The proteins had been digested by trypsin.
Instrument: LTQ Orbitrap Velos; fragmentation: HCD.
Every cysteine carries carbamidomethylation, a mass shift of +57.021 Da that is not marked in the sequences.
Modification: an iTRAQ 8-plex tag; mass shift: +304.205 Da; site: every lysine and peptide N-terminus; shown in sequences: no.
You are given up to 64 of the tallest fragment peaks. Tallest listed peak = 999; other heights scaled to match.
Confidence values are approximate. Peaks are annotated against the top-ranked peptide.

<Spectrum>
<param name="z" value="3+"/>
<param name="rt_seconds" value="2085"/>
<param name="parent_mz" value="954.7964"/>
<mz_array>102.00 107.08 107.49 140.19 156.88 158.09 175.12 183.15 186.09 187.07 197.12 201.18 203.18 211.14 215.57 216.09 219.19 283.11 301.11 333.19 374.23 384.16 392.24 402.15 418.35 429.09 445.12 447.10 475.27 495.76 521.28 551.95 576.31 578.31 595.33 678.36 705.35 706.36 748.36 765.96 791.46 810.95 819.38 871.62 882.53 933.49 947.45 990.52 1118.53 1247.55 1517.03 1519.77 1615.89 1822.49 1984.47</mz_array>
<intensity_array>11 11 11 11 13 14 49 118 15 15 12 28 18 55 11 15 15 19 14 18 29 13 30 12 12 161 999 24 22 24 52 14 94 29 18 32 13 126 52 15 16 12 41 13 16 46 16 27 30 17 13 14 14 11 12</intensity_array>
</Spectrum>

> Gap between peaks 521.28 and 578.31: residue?
The gap comes to 57.03. The residue that fits is glycine (G), residue mass 57.02.

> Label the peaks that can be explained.
y(1) = 175.12; y(3) = 333.19; y(5) = 475.27; y(6) = 576.31; y(8) = 748.36; y(9) = 819.38; y(10) = 947.45; y(12) = 1118.53; y(13) = 1247.55; b(1) = 392.24; b(2) = 521.28; b(3) = 578.31; b(4) = 706.36; b(6) = 933.49; b(7) = 990.52; y(1)-NH3 = 158.09; a(4) = 678.36; int. NGE-H2O = 283.11; int. NGE = 301.11

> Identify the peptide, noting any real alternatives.
SEGQLNGETNAPIEGNQAGDTAASAR, very high, 99%

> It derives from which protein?
Protein SON (Son, F1MAQ7, Rattus norvegicus), residues 29 to 54 (not unique: other genes encoding it, 1).

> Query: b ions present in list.
b1, b2, b3, b4, b6 and b7.

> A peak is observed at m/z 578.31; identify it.
m/z 578.31 is identified as b(3), representing the first 3 residues (SEG), charge 1+.

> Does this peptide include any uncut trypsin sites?
No missed sites.